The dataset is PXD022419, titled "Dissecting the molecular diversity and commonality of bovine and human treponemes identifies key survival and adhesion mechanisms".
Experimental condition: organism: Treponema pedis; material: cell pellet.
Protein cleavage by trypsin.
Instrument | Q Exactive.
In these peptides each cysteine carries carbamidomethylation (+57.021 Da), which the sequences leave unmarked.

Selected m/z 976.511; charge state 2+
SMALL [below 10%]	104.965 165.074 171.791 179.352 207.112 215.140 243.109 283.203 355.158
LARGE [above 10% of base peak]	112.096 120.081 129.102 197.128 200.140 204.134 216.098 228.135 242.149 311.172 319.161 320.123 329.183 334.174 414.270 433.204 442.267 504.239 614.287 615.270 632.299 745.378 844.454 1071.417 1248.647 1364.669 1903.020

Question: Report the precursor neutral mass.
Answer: The calculation (m/z − 1.00728) × 2 returns 1951.007 Da.

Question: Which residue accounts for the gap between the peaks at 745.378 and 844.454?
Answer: The distance between the peaks is 99.076, which fits the residue mass of valine (V), 99.068.

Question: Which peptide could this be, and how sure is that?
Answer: {"LTNLFDGLSFVIQANDGK": 0.99}

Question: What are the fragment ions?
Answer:
329.183  b3+
311.172  b3-H2O+
504.239  y5+
745.378  y7+
200.140  NL-CO internal
433.204  y4+
216.098  TN internal
632.299  y6+
120.081  imm. F
319.161  y3+
844.454  y8+
228.135  NL internal
204.134  y2+
442.267  b4+
414.270  a4+
334.174  SFV internal
615.270  y6-NH3+
197.128  b2-H2O+
242.149  IQ internal
1248.647  y12+
129.102  y1-H2O+
614.287  y6-H2O+
320.123  FDG internal
215.140  b2+

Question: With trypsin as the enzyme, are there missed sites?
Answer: No, none.